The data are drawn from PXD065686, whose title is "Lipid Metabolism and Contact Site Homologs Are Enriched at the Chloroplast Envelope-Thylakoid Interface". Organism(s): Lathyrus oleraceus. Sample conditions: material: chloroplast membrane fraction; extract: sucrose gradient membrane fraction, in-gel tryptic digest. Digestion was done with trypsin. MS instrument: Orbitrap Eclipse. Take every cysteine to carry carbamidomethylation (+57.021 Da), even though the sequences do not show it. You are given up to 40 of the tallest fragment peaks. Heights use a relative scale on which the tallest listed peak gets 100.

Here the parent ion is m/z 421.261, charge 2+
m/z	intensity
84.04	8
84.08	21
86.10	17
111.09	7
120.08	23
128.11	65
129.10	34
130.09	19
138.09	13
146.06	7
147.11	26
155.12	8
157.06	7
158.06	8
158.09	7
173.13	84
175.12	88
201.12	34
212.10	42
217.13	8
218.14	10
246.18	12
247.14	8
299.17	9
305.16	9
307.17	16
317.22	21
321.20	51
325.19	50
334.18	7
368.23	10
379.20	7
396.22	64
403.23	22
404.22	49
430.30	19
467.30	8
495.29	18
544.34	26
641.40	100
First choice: VTPNLAVK - 99%
Modifications: none
Chemical formula: C38H68N10O11
Calculated monoisotopic mass: 840.5069 Da
Matched intensity: 58%
Cleavages seen: 6 of 7
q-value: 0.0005
Ion assignments: 641.40 -> y6 | 173.13 -> a2 | 396.22 -> PNLA internal | 321.20 -> y6++ | 325.19 -> PNL internal | 129.10 -> y1-H2O | 201.12 -> b2 | 147.11 -> y1 | 544.34 -> y5 | 84.08 -> immonium K-NH3 | 317.22 -> y3 | 130.09 -> y1-NH3 | 430.30 -> y4 | 495.29 -> PNLAV internal | 86.10 -> immonium L/I | 246.18 -> y2 | 299.17 -> NLA internal